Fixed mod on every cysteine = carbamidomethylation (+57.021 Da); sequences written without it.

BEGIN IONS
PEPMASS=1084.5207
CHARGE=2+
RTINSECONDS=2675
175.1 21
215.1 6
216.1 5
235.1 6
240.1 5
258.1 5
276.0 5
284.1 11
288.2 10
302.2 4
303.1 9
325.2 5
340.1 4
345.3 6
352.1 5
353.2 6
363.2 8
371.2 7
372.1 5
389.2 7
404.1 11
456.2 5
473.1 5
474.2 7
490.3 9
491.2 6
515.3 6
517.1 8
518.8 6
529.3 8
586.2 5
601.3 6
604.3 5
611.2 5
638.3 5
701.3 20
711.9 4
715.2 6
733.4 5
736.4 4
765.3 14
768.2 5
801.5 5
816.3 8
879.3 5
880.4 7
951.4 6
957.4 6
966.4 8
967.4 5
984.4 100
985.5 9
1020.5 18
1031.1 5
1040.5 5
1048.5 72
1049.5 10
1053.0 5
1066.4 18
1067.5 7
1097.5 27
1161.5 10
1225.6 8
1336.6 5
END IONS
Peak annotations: 1048.5: y9, 175.1: y1, 765.3: y6, 284.1: b3-H2O, 1161.5: y10, 1049.5: y9 isotope, 288.2: y2, 490.3: y4, 517.1: b5, 880.4: y7, 601.3: y5-NH3, 215.1: b2, 951.4: y8, 586.2: b6-H2O, 733.4: b7-H2O, 604.3: b6, 879.3: b8, 302.2: b3
Peptide candidates:
* ITSSQSM(ox)QQLPADM(ox)QTTLR (near certain)
Modified residues: oxidation on M7 and oxidation on M14
Formula: C87H150N26O34S2
Calculated monoisotopic mass: 2167.0249 Da
Bond coverage: 13 of 18
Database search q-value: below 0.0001
Measured neutral mass: 2167.027 Da
Residues whose order the peaks leave open: I1-T2, S4-Q5, M7-Q8, M14-Q15

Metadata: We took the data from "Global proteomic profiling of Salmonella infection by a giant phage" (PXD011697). In terms of species, the sample is from Salmonella phage SPN3US. Recorded for this sample: material: cells; medium: M9CA medium with glucose. The protease used was trypsin. Instrument for these spectra: Orbitrap Fusion Lumos. Fragment tolerance: 0.5 m/z.